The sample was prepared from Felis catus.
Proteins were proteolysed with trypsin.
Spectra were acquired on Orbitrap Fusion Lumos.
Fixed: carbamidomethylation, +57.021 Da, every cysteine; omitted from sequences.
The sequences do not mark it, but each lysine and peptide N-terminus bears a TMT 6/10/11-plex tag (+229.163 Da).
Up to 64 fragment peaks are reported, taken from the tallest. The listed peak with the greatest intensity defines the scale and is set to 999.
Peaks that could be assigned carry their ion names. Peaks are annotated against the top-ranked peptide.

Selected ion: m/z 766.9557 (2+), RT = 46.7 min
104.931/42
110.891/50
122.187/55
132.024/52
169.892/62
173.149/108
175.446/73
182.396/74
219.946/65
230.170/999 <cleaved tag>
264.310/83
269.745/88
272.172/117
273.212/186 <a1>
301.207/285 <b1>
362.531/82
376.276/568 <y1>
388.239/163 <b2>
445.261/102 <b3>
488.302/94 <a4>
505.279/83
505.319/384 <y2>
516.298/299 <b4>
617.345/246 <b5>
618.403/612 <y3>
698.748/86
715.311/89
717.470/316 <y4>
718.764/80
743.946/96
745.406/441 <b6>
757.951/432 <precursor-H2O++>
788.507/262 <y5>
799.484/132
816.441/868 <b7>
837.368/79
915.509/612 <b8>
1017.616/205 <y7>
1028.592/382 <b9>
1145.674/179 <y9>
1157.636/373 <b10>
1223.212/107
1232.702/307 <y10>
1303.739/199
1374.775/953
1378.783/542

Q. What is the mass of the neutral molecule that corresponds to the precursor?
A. Neutral mass: 1531.897 Da; formula: (m/z − 1.00728) × 2.

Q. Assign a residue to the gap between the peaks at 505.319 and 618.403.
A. A difference of 113.084 is observed; it matches leucine or isoleucine (L/I), residue mass 113.084.

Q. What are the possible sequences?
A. ASGATQAVLEK (very strong)